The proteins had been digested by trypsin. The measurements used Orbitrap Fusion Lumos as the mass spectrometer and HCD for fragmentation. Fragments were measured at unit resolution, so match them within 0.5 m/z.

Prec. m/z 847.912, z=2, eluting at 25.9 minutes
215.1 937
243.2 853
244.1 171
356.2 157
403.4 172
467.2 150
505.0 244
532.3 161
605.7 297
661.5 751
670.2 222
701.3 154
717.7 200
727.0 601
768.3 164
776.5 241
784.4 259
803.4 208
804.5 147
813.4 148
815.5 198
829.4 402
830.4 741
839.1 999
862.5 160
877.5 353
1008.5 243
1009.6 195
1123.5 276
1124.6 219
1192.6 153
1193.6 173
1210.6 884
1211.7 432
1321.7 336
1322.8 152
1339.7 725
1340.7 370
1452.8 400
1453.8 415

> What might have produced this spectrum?
EILESDMTDEEKKK
Posterior probability: 99%

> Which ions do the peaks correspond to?
403.4 = y3 +KKK, 532.3 = y4 +E, 661.5 = y5 +E, 776.5 = y6 +D, 877.5 = y7 +T, 1008.5 = y8 +M, 505.0 = y8^2+, 1123.5 = y9 +D, 1210.6 = y10 +S, 1339.7 = y11 +E, 1452.8 = y12 +L, 727.0 = y12^2+, 243.2 = b2 +EI, 356.2 = b3 +L, 1192.6 = y10-H2O, 1193.6 = y10-NH3, 467.2 = b4-H2O, 215.1 = a2, 670.2 = y11^2+ or b6-NH3, 839.1 = precursor-H2O^2+, 1009.6 = y8 iso1, 1124.6 = y9 iso1, 1211.7 = y10 iso1, 1340.7 = y11 iso1, 1453.8 = y12 iso1